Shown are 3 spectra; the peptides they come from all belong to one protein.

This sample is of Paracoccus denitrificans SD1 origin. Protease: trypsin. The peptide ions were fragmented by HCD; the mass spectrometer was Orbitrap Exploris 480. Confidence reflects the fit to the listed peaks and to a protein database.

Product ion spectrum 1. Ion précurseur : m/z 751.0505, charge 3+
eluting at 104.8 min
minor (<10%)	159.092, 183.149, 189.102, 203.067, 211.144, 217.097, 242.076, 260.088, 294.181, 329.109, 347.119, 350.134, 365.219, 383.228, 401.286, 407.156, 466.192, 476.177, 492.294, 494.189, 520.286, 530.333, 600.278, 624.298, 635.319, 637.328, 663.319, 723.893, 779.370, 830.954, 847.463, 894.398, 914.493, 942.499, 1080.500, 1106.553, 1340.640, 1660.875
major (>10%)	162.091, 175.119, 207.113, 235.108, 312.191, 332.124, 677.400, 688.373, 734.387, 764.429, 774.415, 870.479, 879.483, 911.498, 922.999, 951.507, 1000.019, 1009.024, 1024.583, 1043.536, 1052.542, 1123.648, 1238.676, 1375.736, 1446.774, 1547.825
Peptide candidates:
- FSDGSPLTAHDVLFSFELLR [0.99]
Ion assignments: y1 = 175.12, y3 = 401.29, y4 = 530.33, y5 = 677.40, y6 = 764.43, y7 = 911.50, y8 = 1024.58, y9 = 1123.65, y10 = 1238.68, y11 = 1375.74, y11²⁺ = 688.37, y12 = 1446.77, y12²⁺ = 723.89, y13 = 1547.83, y13²⁺ = 774.42, y14²⁺ = 830.95, y15²⁺ = 879.48, y16²⁺ = 923.00, y17²⁺ = 951.51, y18²⁺ = 1009.02, y19²⁺ = 1052.54, b2 = 235.11, b3 = 350.13, b4 = 407.16, b5 = 494.19, b13 = 1340.64, y15-H2O²⁺ = 870.48, y16-NH3²⁺ = 914.49, y17-H2O²⁺ = 942.50, y18-H2O²⁺ = 1000.02, y19-H2O²⁺ = 1043.54, b2-H2O = 217.10, b3-H2O = 332.12, b5-H2O = 476.18, a2 = 207.11, a5 = 466.19, int PL-CO = 183.15, int SD = 203.07, int PL = 211.14, int SDG-H2O = 242.08, int SDG = 260.09, int PLT-H2O = 294.18, int PLT = 312.19, int SDGS = 347.12, int PLTA = 383.23, int PLTAH = 520.29, int PLTAHD = 635.32

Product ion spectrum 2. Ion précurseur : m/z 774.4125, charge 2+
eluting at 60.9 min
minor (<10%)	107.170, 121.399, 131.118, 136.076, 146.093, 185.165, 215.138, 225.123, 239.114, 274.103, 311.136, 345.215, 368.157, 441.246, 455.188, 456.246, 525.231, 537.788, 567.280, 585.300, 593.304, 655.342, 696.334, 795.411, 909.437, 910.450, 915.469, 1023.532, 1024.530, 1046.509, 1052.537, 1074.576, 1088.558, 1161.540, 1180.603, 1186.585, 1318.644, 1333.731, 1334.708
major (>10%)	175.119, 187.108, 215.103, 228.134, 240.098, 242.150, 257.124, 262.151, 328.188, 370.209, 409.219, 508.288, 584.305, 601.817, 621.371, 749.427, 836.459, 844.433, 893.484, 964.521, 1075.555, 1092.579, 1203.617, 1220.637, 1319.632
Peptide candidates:
- DVIQQAGSQIVFSR [0.99]
Ion assignments: y1 = 175.12, y2 = 262.15, y3 = 409.22, y4 = 508.29, y5 = 621.37, y6 = 749.43, y7 = 836.46, y8 = 893.48, y9 = 964.52, y10 = 1092.58, y11 = 1220.64, y12 = 1333.73, b2 = 215.10, b3 = 328.19, b4 = 456.25, b5 = 584.31, b6 = 655.34, y10-H2O = 1074.58, y10-NH3 = 1075.56, y10-H2O²⁺ = 537.79, y11-NH3 = 1203.62, y11-H2O²⁺ = 601.82, b5-NH3 = 567.28, b9-H2O = 909.44, a2 = 187.11, int IQ = 242.15, int QQ = 257.12, int IQQ = 370.21, int IQQA = 441.25

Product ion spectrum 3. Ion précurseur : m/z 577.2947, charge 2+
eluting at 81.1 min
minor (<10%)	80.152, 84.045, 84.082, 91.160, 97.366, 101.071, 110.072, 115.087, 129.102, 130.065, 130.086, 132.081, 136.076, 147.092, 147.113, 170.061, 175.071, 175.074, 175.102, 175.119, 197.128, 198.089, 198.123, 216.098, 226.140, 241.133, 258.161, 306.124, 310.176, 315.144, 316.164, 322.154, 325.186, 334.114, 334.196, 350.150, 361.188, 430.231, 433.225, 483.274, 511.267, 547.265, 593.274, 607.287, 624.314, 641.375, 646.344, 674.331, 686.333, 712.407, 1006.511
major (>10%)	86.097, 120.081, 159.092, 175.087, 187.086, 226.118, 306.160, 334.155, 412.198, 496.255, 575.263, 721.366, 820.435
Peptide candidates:
- FWVPQWYK [0.99]
Ion assignments: y1 = 147.11, y2 = 310.18, y3 = 496.26, y4 = 624.31, y5 = 721.37, y5²⁺ = 361.19, y6 = 820.44, y7 = 1006.51, b2 = 334.16, b3 = 433.23, y1-H2O = 129.10, y1-NH3 = 130.09, y4-NH3 = 607.29, a2 = 306.16, int VP = 197.13, int PQ-CO = 198.12, int PQ = 226.12, int QW = 315.14, int WY-CO = 322.15, int VPQ = 325.19, int WY = 350.15, int PQW = 412.20, int WVPQ = 511.27, int PQWY = 575.26, imm. Q-NH3 = 84.05, imm. K-NH3 = 84.08, imm. Q = 101.07, imm. F = 120.08, imm. Y = 136.08, imm. W = 159.09

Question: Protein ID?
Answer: Extracellular solute-binding protein, family 5 (Pden_1807, A1B310).

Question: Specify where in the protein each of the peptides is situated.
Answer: FSDGSPLTAHDVLFSFELLR (180-199), DVIQQAGSQIVFSR (237-250), FWVPQWYK (613-620).

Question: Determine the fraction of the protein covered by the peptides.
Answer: That is 42 of 665 residues, so 6%.